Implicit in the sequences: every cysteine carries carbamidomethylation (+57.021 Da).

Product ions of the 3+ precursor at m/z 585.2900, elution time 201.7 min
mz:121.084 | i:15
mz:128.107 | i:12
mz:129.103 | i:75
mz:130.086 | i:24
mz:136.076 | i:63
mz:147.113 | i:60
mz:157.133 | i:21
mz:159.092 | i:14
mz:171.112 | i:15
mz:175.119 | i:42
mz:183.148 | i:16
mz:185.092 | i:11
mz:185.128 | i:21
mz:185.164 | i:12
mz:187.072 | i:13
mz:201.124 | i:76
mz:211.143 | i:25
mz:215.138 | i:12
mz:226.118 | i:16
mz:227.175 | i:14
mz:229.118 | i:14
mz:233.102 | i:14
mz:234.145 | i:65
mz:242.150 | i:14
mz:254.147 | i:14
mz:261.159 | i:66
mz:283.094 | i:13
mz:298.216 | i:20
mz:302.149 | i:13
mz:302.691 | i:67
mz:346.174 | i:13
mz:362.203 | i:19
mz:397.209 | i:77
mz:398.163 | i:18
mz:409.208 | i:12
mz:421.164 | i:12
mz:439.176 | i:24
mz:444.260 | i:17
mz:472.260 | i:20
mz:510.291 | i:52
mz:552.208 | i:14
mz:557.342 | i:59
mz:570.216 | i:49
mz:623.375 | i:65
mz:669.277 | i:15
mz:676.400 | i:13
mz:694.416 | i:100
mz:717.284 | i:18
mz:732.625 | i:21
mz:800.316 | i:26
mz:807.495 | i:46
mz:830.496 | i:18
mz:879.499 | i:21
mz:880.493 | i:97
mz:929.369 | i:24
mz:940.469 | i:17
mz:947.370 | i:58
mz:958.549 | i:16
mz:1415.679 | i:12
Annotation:
129.103  y1-H2O
130.086  y1-NH3
136.076  Y immonium
147.113  y1
157.133  int LA-CO
185.128  int LA
227.175  int IL
233.102  b2-H2O
234.145  y2
397.209  y3
421.164  b4-H2O
439.176  b4
510.291  y4
552.208  b5-H2O
570.216  b5
623.375  y5
676.400  y6-H2O
694.416  y6
717.284  b6
800.316  b7-H2O
807.495  y7
929.369  b8-H2O
947.370  b8
Sequence: (ac)-AHMGMFTELAILYSK (confidence 99%)
Mods: acetylation on the N-terminus
Calculated mass: 1752.8579 Da
Bonds covered: 10 of 14
Neutral mass: 1752.848 Da
Order taken from the database: A1-G4, T7-E8

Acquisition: organism=Homo sapiens. The enzyme used for digestion was trypsin. Fragmentation | HCD.